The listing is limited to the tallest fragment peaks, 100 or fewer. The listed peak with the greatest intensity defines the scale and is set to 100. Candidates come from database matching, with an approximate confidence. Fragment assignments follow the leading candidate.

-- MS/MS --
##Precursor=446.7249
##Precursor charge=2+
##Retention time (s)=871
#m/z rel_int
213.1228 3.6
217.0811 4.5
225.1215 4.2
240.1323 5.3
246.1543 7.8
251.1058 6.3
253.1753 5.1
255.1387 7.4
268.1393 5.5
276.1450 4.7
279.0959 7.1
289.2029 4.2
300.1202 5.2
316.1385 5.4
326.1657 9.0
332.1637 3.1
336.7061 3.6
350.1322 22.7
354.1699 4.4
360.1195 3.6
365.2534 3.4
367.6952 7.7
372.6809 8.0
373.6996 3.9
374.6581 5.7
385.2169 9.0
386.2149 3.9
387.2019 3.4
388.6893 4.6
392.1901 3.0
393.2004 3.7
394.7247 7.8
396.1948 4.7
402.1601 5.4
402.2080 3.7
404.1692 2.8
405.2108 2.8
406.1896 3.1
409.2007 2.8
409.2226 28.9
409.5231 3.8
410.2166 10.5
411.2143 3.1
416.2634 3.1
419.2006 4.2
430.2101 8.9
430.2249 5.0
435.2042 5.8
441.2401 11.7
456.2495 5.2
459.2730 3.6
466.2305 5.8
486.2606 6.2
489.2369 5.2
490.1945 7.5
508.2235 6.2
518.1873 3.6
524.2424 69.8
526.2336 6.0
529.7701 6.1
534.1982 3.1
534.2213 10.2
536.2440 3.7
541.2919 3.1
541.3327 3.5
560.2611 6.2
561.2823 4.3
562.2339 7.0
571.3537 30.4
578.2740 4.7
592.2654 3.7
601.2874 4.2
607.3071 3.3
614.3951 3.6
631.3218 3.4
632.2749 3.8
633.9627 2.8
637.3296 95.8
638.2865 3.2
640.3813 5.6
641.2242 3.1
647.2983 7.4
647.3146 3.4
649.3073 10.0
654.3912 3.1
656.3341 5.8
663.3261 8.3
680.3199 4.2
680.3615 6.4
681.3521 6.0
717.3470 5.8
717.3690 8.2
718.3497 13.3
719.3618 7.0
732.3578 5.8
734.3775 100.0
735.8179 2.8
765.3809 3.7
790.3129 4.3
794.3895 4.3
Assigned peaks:
246.15: y2 +AR
409.22: y3 +Y
524.24: y4 +D
637.33: y5 +I
734.38: y6 +P
367.70: y6^2+
647.30: b5
718.35: b6 +A
392.19: y3-NH3
717.35: y6-NH3
466.23: b4-H2O
279.10: internal DY
350.13: internal DYA
Putative peptide: (+57.02)-TPIDYAR
Reliability: probable
PTMs: carbamidomethylation on the N-terminus; Elemental formula: C39H61N11O13; Intensity explained: 45%

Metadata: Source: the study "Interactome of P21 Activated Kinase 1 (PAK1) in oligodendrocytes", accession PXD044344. Sample origin: Rattus norvegicus. The sample: material: primary oligodendrocyte culture cells; treatment: anti-PAK1 immunoprecipitation; time: 4 days in vitro; extract: PAK1 immunoprecipitate, in-gel trypsin digest. Protein digestion was performed with trypsin. The measurements were made on timsTOF Pro.